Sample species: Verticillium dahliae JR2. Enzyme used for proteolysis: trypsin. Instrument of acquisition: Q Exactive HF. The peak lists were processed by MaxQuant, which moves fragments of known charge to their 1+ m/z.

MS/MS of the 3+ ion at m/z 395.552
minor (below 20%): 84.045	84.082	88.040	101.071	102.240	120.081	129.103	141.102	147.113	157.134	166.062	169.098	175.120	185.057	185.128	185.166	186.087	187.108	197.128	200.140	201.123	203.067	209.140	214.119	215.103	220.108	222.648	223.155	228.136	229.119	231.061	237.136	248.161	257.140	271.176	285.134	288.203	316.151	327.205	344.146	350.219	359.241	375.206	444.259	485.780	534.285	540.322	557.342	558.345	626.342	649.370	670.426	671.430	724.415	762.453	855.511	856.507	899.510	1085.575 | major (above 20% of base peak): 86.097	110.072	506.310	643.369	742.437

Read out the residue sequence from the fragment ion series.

Converting the precursor at m/z 395.552 (3+) to neutral mass gives 1183.634 Da.

y series, C-terminal end first, starting from the mass of water plus a proton (19.018):
y1 175.120: +156.102 = R
y2 288.203: +113.083 = L/I
y3 359.241: +71.038 = A
y4 506.310: +147.069 = F
y5 643.369: +137.059 = H
y6 742.437: +99.068 = V
y? 1085.575: +343.138 = a gap that this step does not resolve
From: last y ion; to: whole peptide (MH+); difference: 99.07 = V

These steps get as far as V(343.138 Da)VHFALR, leaving the gaps open. L is written for L/I.

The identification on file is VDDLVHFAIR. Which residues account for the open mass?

Gap 343.138 -> DDL (343.138)
Whole peptide: calculated 1183.635 Da, measured 1183.634.

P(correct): 99%
Ion assignments: imm L/I at 86.097, imm D at 88.040, imm H at 110.072, imm F at 120.081, internal AI-CO at 157.134, y1 at 175.120, internal AI at 185.128, a2 at 187.108, internal DL-CO at 201.123, internal DD-CO at 203.067, internal VH-CO at 209.140, b2 at 215.103, internal DL at 229.119, internal DD at 231.061, internal VH at 237.136, internal HF-CO at 257.140, y2-NH3 at 271.176, internal HF at 285.134, y2 at 288.203, internal DDL at 344.146, internal LVH at 350.219, y3 at 359.241, y8²⁺ at 485.780, y4 at 506.310, y9-H2O²⁺ at 534.285, y5-NH3 at 626.342, y5 at 643.369, y6 at 742.437, y9 at 1085.575